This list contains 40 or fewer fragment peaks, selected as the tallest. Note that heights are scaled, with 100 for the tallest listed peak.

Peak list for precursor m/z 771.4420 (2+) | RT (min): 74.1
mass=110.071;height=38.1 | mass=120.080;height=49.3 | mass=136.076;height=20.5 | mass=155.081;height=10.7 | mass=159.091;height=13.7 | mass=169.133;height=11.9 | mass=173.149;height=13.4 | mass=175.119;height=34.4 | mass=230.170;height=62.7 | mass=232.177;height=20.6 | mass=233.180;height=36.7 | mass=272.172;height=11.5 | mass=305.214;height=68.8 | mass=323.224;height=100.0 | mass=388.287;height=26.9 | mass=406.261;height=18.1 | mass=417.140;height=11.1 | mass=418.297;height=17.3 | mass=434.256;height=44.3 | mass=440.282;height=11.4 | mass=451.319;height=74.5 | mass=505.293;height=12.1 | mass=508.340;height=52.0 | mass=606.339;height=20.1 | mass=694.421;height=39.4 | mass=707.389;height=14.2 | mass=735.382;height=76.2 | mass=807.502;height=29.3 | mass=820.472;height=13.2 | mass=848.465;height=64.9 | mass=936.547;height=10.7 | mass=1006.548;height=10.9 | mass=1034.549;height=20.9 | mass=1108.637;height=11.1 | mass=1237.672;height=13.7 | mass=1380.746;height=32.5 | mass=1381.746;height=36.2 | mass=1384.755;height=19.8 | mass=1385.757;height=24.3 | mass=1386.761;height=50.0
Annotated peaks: y1 at 451.32, y2 at 508.34, y3 at 694.42, y4 at 807.50, y5 at 936.55, y7 at 1108.64, b1 at 434.26, b2 at 505.29, b3 at 606.34, b4 at 735.38, b5 at 848.47, b6 at 1034.55, a1 at 406.26, a4 at 707.39, a5 at 820.47, a6 at 1006.55, imm(W) at 159.09, intact tag at 305.21
Possible identities:
- [TMTpro]-EATELWGK[TMTpro] (0.99)
Chemical formula: C58[13C]14H114N12[15N]4O20
Monoisotopic mass: 1540.8746 Da
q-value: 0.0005
Taxon: Homo sapiens

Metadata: The sample was obtained from Homo sapiens. The peptides result from digestion with trypsin. Tandem mass spectra were obtained on Orbitrap Exploris 480 by means of HCD fragmentation.